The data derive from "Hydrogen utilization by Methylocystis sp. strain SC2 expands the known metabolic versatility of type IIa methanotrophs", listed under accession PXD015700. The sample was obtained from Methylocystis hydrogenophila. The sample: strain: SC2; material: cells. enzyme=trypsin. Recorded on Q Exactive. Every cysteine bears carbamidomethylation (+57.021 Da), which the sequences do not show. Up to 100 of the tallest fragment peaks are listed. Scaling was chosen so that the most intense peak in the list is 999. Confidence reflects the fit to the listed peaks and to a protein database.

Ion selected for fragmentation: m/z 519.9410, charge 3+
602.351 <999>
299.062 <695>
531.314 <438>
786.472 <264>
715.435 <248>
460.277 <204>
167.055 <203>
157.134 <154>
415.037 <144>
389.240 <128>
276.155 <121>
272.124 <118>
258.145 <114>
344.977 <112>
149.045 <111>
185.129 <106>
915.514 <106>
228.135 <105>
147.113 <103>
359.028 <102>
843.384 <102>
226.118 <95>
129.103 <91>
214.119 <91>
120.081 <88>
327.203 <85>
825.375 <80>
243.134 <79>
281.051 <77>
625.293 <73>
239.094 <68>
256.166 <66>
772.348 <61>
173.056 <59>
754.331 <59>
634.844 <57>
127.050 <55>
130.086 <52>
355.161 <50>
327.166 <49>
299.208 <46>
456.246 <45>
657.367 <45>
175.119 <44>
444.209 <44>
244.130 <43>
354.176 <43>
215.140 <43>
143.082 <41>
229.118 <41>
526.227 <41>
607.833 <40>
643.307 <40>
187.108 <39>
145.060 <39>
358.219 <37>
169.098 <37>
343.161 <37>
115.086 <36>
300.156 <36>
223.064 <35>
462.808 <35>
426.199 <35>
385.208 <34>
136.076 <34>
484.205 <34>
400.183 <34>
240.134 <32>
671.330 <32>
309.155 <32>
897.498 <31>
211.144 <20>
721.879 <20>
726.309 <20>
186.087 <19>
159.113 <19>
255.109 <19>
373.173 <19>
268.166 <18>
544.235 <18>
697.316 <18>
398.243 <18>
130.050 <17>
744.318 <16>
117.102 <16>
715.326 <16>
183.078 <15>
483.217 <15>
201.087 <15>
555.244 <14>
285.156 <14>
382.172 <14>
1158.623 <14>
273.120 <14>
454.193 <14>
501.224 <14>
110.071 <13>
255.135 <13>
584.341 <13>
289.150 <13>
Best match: GDVQGSVEAIAAALEK
Estimated probability: 99%
Also possible: n/a
Modified residues: none; Formula: C66H112N18O25; Matched intensity: 65%; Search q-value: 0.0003; Stretches of unproven order: G1-D2, G5-S6
Peak labels: y1 147.113, y2 276.155, y3 389.240, y4 460.277, y5 531.314, y6 602.351, y7 715.435, y7^2+ 358.219, y8 786.472, y9 915.514, b2 173.056, b3 272.124, b4 400.183, b6 544.235, b7 643.307, b8 772.348, b9 843.384, y1-H2O 129.103, y1-NH3 130.086, y2-H2O 258.145, y6-H2O 584.341, y9-H2O 897.498, y13-H2O^2+ 634.844, b4-H2O 382.172, b6-H2O 526.227, b7-H2O 625.293, b8-H2O 754.331, b9-H2O 825.375, a2 145.060, a3 244.130, int AA-CO 115.086, int AA 143.082, int AI-CO 157.134, int SV-CO 159.113, int SV-H2O 169.098, int EA-H2O 183.078, int AI 185.129, int QG 186.087, int SV 187.108, int EA 201.087, int AAA 214.119, int LE-CO 215.140, int VQ 228.135, int VE 229.118, int LE 243.134, int QGS-H2O 255.109, int AIA 256.166, int QGS 273.120, int VQG 285.156, int VEA 300.156, int AIAA 327.203, int DVQ 343.161, int GSVE 373.173, int EAIA 385.208